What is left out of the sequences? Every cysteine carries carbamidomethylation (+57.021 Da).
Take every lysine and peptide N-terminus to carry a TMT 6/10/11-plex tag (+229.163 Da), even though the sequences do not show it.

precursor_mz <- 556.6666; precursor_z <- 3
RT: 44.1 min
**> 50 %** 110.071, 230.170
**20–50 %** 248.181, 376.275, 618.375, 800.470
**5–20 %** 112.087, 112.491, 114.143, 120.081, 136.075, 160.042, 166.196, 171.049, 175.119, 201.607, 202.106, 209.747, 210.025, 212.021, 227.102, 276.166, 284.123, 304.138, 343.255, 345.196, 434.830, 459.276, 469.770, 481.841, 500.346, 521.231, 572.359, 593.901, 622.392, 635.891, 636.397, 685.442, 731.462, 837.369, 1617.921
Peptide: QTLIDHLNQK
Probability: 99%
Calculated monoisotopic mass: 1666.9772 Da; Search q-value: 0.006; Neutral mass: 1666.978 Da; Order not fixed by the main ion series: Q1-T2, N8-Q9
Explained peaks: {"y1": 376.275, "y3": 618.375, "y4": 731.462, "b2": 459.276, "b3": 572.359, "b4": 685.442, "b5": 800.470, "immonium H": 110.071, "tag ion": 230.170}

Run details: Proteolytic enzyme: trypsin.